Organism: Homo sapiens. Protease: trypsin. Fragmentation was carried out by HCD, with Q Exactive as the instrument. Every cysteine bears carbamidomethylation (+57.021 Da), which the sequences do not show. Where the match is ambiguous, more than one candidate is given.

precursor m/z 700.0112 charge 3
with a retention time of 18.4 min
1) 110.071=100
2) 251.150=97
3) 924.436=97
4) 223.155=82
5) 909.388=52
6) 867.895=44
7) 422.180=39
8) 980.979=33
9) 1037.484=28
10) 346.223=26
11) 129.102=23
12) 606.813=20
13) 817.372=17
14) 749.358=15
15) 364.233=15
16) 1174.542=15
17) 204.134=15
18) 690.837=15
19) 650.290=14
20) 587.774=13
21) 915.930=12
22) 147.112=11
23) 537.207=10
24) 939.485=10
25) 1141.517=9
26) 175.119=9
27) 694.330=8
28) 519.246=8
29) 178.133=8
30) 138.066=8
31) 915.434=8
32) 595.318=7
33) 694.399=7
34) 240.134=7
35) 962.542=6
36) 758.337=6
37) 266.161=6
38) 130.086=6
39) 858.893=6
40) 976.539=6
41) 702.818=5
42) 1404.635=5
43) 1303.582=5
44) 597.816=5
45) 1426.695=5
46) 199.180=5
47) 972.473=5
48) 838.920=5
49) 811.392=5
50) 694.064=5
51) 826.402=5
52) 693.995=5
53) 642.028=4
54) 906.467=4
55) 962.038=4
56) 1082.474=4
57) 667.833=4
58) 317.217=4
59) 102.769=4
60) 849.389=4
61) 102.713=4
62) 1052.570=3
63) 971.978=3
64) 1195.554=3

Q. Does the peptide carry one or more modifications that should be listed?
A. Nope.

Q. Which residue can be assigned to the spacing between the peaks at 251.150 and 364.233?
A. Gap 113.083: leucine or isoleucine (L/I), residue mass 113.084.

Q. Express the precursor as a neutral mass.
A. The value is 2097.012 Da, the product of (m/z − 1.00728) and 3.

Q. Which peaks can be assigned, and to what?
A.
y1: 175.119
y3: 422.180
y4: 537.207
y5: 650.290
y6: 749.358
y7: 909.388
y8: 1037.484
y8²⁺: 519.246
y9: 1174.542
y9²⁺: 587.774
y10: 1303.582
y11: 1404.635
y11²⁺: 702.818
y13²⁺: 817.372
y14²⁺: 867.895
y15²⁺: 924.436
y16²⁺: 980.979
b2: 251.150
b3: 364.233
b10²⁺: 595.318
b14²⁺: 838.920
y12-NH3²⁺: 758.337
y14-H2O²⁺: 858.893
y15-H2O²⁺: 915.434
y15-NH3²⁺: 915.930
y16-H2O²⁺: 971.978
y16-NH3²⁺: 972.473
b3-H2O: 346.223
b8-H2O: 906.467
a2: 223.155
p-NH3³⁺: 694.330
internal-HK: 266.161
immonium H: 110.071

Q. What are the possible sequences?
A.
  HLITTQTEHKCVLDSCR (0.99)